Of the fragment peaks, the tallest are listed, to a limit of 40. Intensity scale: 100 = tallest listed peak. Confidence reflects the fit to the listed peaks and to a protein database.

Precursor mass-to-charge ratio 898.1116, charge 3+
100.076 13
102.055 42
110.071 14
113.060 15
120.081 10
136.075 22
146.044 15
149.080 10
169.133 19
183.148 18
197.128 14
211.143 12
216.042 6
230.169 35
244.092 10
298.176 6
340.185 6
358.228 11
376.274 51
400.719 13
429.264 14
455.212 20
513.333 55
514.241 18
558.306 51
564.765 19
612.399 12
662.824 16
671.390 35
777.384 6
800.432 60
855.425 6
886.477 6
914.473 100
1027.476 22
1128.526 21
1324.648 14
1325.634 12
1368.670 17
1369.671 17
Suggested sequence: (+229.16)-QAEIENPLEDPVTGDY(+79.97)VHK(+229.16) (high)
Mods: a TMT 6/10/11-plex tag on the N-terminus, phosphorylation on Y16 and a TMT 6/10/11-plex tag on K19 | Molecular formula: C110[13C]8H185N26[15N]2O41P | Monoisotopic mass: 2691.3199 Da | Error: -2.6 ppm | Explained intensity: 89% | Bonds covered: 13 of 18 | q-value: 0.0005 | From protein: V-type proton ATPase 116 kDa subunit a 1 (Atp6v0a1, Q9Z1G4) | Location: 206-224
Peak assignments:
376.274: y1
513.333: y2
612.399: y3
855.425: y4
1027.476: y6
514.241: y6^2+
1128.526: y7
564.765: y7^2+
1324.648: y9
662.824: y9^2+
358.228: b1
429.264: b2
558.306: b3
671.390: b4
800.432: b5
914.473: b6
1368.670: b10
886.477: a6
169.133: PV-CO internal
183.148: PL-CO internal
197.128: PV internal
211.143: PL internal
244.092: EN internal
298.176: PVT internal
340.185: PLE internal
455.212: PLED internal
102.055: E immonium
110.071: H immonium
136.075: Y immonium
216.042: Y(ph) immonium
230.169: intact tag
1369.671: b10 isotope

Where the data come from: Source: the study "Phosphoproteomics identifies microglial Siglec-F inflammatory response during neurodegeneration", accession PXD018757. Sample origin: Mus musculus. The sample: method: TMT labelled, phosphopeptide enrichment, LC-MS/MS; extract: phosphotyrosine enrichment. The peptides come from proteins digested with trypsin. Fragmentation was carried out by HCD.